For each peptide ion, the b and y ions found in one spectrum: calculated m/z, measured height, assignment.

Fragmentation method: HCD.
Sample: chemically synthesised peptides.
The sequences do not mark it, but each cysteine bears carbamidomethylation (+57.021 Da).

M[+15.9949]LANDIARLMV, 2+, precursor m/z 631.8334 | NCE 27
#1 118.086  13 [y1]
#2 261.127  50 [b2]
#3 332.164  27 [b3]
#4 451.232  44 [b8^2]
#5 507.774  22 [b9^2]
#6 561.234  15 [b5]
#7 702.433  23 [y6]
#8 817.460  22 [y7]
#9 931.503  65 [y8]
#10 1002.540  100 [y9]
#11 1014.540  21 [b9]
#12 1115.624  19 [y10]

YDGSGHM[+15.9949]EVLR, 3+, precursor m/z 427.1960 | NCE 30
#1 175.119  47 [y1]
#2 279.098  23 [b2]
#3 288.203  23 [y2]
#4 387.271  24 [y3]
#5 400.708  55 [y6^2]
#6 429.219  39 [y7^2]
#7 472.735  26 [y8^2]
#8 501.245  100 [y9^2]
#9 516.314  39 [y4]
#10 558.759  100 [y10^2]
#11 663.349  39 [y5]
#12 800.408  7 [y6]
#13 857.430  9 [y7]

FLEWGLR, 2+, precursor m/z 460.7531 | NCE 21
#1 175.119  3 [y1]
#2 261.160  46 [b2]
#3 288.203  1 [y2]
#4 330.677  2 [y5^2]
#5 345.224  14 [y3]
#6 387.219  2 [y6^2]
#7 390.202  11 [b3]
#8 531.304  33 [y4]
#9 576.282  2 [b4]
#10 660.346  100 [y5]

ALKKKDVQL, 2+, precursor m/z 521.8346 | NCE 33
#1 132.102  16 [y1]
#2 185.128  42 [b2]
#3 260.160  26 [y2]
#4 313.223  4 [b3]
#5 342.724  5 [b6^2]
#6 359.229  7 [y3]
#7 392.258  30 [b7^2]
#8 429.774  65 [y7^2]
#9 441.318  10 [b4]
#10 456.287  100 [b8^2]
#11 486.316  29 [y8^2]
#12 569.413  10 [b5]
#13 602.351  31 [y5]
#14 684.440  24 [b6]
#15 730.446  74 [y6]
#16 783.509  42 [b7]
#17 858.541  90 [y7]
#18 911.567  15 [b8]

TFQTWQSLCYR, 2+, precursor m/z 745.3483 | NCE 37
#1 175.119  59 [y1]
#2 249.123  12 [b2]
#3 338.182  33 [y2]
#4 377.182  16 [b3]
#5 498.213  14 [y3]
#6 611.297  15 [y4]
#7 698.329  79 [y5]
#8 826.388  75 [y6]
#9 1012.467  100 [y7]
#10 1113.515  90 [y8]
#11 1241.573  40 [y9]

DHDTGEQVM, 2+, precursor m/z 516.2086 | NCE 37
#1 150.058  80 [y1]
#2 249.127  25 [y2]
#3 253.093  77 [b2]
#4 328.120  7 [b6^2]
#5 368.120  60 [b3]
#6 469.168  37 [b4]
#7 526.189  54 [b5]
#8 655.232  100 [b6]
#9 783.290  64 [b7]

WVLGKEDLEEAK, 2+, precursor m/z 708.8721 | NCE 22
#1 147.113  11 [y1]
#2 218.150  34 [y2]
#3 286.155  67 [b2]
#4 347.193  10 [y3]
#5 399.239  16 [b3]
#6 456.261  3 [b4]
#7 476.235  3 [y4]
#8 509.756  3 [y9^2]
#9 566.298  100 [y10^2]
#10 584.355  6 [b5]
#11 589.319  13 [y5]
#12 600.301  6 [b10^2]
#13 615.832  19 [y11^2]
#14 635.819  5 [b11^2]
#15 704.346  8 [y6]
#16 713.398  5 [b6]
#17 828.425  12 [b7]
#18 833.389  23 [y7]
#19 941.509  3 [b8]
#20 961.484  6 [y8]
#21 1018.505  42 [y9]
#22 1070.552  5 [b9]
#23 1131.589  72 [y10]
#24 1199.594  22 [b10]
#25 1230.658  3 [y11]
#26 1270.631  13 [b11]

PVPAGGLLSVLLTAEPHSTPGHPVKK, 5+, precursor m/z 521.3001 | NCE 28
#1 147.113  5 [y1]
#2 197.128  18 [b2]
#3 395.556  6 [y11^3]
#4 422.240  6 [b5]
#5 462.249  7 [y13^3]
#6 471.329  11 [y4]
#7 479.261  16 [b6]
#8 495.932  39 [y14^3]
#9 533.626  43 [y15^3]
#10 571.321  15 [y16^3]
#11 592.345  48 [b7]
#12 592.830  38 [y11^2]
#13 692.870  38 [y13^2]
#14 705.429  10 [b8]
#15 743.394  100 [y14^2]
#16 762.462  8 [y7]
#17 792.461  8 [b9]
#18 799.936  40 [y15^2]
#19 856.478  19 [y16^2]
#20 950.542  6 [y9]

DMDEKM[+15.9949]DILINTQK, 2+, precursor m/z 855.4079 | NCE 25
#1 147.113  23 [y1]
#2 362.102  25 [b3]
#3 376.219  44 [y3]
#4 490.262  100 [y4]
#5 491.144  49 [b4]
#6 603.346  52 [y5]
#7 610.339  55 [y10^2]
#8 674.861  83 [y11^2]
#9 716.430  74 [y6]
#10 718.326  23 [b12^2]
#11 732.374  47 [y12^2]
#12 797.894  78 [y13^2]
#13 829.514  36 [y7]
#14 944.541  47 [y8]
#15 994.386  46 [b8]
#16 1091.577  54 [y9]
#17 1107.470  33 [b9]
#18 1220.554  51 [b10]

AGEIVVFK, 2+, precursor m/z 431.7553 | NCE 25
#1 129.066  64 [b2]
#2 147.113  20 [y1]
#3 246.663  3 [y4^2]
#4 258.108  60 [b3]
#5 294.181  65 [y2]
#6 303.205  3 [y5^2]
#7 367.726  2 [y6^2]
#8 371.193  14 [b4]
#9 393.250  51 [y3]
#10 396.237  4 [y7^2]
#11 470.261  7 [b5]
#12 492.318  82 [y4]
#13 569.329  3 [b6]
#14 605.402  94 [y5]
#15 734.445  61 [y6]
#16 791.466  100 [y7]

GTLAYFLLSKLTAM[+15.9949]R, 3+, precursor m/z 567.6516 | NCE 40
#1 159.076  64 [b2]
#2 175.119  81 [y1]
#3 272.160  32 [b3]
#4 322.154  8 [y2]
#5 343.198  19 [b4]
#6 368.213  19 [y6^2]
#7 393.191  25 [y3]
#8 411.729  34 [y7^2]
#9 468.271  51 [y8^2]
#10 494.239  71 [y4]
#11 524.813  48 [y9^2]
#12 598.347  42 [y10^2]
#13 607.323  83 [y5]
#14 679.879  34 [y11^2]
#15 715.397  36 [y12^2]
#16 735.418  34 [y6]
#17 771.939  5 [y13^2]
#18 822.450  100 [y7]
#19 822.463  100 [y14^2]
#20 935.534  57 [y8]
#21 1048.618  26 [y9]
#22 1195.687  10 [y10]

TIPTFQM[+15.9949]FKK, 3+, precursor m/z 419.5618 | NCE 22
#1 147.113  2 [y1]
#2 215.139  11 [b2]
#3 275.208  1 [y2]
#4 422.276  1 [y3]
#5 422.723  1 [y6^2]
#6 473.247  4 [y7^2]
#7 521.773  100 [y8^2]
#8 569.312  1 [y4]
#9 578.315  1 [y9^2]
#10 697.370  1 [y5]
#11 844.439  5 [y6]
#12 945.486  4 [y7]